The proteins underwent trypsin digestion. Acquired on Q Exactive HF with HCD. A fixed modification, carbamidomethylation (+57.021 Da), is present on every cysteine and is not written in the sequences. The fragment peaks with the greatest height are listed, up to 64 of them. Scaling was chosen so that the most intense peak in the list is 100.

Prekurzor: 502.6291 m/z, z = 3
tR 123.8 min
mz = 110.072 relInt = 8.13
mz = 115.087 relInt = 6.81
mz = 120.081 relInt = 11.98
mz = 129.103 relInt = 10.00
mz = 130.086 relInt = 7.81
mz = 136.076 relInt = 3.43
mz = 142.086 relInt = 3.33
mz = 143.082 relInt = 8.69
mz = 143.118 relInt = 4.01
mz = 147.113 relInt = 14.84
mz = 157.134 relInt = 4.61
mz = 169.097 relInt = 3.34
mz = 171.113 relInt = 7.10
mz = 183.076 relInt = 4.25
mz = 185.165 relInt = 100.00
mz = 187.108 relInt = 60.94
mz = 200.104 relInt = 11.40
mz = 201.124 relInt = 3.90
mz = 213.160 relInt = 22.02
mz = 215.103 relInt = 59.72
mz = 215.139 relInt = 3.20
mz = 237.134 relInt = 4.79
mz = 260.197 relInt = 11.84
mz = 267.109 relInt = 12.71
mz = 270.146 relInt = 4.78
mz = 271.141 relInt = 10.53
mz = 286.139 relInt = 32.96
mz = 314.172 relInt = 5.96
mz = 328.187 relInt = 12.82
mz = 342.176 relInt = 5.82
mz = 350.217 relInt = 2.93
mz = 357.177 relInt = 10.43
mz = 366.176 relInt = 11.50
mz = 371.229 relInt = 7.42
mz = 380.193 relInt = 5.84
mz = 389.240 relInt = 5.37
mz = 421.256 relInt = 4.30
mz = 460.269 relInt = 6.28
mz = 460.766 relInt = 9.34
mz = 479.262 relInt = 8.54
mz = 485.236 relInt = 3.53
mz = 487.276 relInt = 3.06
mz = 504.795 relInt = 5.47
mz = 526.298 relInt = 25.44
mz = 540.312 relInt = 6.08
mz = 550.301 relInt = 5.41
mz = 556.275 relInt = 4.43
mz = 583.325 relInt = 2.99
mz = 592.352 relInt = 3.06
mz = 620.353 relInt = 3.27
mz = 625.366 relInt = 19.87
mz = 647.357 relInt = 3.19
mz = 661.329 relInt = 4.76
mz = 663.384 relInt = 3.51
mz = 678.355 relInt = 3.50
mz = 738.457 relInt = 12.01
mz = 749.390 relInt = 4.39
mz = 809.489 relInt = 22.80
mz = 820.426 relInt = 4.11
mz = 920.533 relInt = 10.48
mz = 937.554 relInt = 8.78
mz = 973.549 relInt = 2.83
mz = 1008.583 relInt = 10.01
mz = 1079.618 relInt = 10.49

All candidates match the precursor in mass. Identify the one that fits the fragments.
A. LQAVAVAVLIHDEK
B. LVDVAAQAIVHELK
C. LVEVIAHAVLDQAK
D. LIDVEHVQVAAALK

Option B. Matched b and y fragment ions: 1 for A, 15 for B, 3 for C and 2 for D.

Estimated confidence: 99%
Explained peaks: {"110.072": "imm H", "115.087": "AA-28 internal", "129.103": "y1-18", "130.086": "y1-17", "143.082": "AA internal", "143.118": "VA-28 internal", "147.113": "y1", "171.113": "VA internal", "185.165": "a2", "187.108": "VD-28 internal", "200.104": "AQ internal", "213.160": "b2", "215.103": "VD internal", "237.134": "VH internal", "260.197": "y2", "267.109": "HE internal", "271.141": "AAQ internal", "286.139": "DVA internal", "314.172": "VDV internal", "328.187": "b3", "342.176": "AAQA internal", "350.217": "IVH internal", "357.177": "DVAA internal", "366.176": "VHE internal", "371.229": "y3-18", "380.193": "HEL internal", "389.240": "y3", "421.256": "AIVH internal", "460.269": "y8-18^2", "460.766": "y8-17^2", "479.262": "IVHE internal", "504.795": "y9^2", "526.298": "y4", "540.312": "y10^2", "625.366": "y5", "647.357": "y12^2", "738.457": "y6", "809.489": "y7", "937.554": "y8", "1008.583": "y9", "1079.618": "y10"}